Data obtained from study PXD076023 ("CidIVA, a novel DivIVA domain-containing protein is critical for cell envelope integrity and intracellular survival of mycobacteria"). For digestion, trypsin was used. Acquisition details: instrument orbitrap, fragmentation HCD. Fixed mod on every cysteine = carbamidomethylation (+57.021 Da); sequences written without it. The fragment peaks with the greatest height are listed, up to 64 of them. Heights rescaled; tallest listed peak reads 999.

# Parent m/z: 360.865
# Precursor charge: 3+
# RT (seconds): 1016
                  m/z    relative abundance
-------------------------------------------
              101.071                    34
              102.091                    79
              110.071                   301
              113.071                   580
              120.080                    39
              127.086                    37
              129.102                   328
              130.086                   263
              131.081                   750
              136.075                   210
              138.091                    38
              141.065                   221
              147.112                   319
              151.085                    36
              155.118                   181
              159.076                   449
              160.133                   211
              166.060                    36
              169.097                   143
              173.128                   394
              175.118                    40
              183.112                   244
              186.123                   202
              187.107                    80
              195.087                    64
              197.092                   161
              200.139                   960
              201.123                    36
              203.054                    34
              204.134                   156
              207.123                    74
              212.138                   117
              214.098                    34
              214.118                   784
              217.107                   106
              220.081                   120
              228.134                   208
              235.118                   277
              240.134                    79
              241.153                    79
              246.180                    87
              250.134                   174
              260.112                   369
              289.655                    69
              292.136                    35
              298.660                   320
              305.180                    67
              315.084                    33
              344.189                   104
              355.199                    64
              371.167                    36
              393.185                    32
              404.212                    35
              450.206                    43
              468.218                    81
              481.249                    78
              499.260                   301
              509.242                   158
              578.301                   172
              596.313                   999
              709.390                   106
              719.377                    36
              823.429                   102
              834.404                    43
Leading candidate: GTVNLPHGTGK
P(correct): 99%
Mods: none; Molecular formula: C46H77N15O15; Matched intensity: 74%; Bonds covered: 9 of 10; Residues the ladder does not order: G1-T2
Peak assignments:
immonium H 110.071
y1-H2O 129.102
y1-NH3 130.086
a2 131.081
b2-H2O 141.065
y1 147.112
b2 159.076
internal-TV-CO 173.128
internal-TV-H2O 183.112
y2-H2O 186.123
y2-NH3 187.107
internal-HG 195.087
internal-NL-CO 200.139
internal-TV 201.123
y2 204.134
internal-PH-CO 207.123
internal-VN 214.118
internal-NL 228.134
internal-PH 235.118
b3-H2O 240.134
y5^2 250.134
y6-H2O^2 289.655
y6^2 298.660
y3 305.180
y4-H2O 344.189
y7^2 355.199
internal-PHGT 393.185
internal-PHGTG 450.206
y5-H2O 481.249
y5 499.260
y6-H2O 578.301
y6 596.313
y7 709.390
b7 719.377
y8 823.429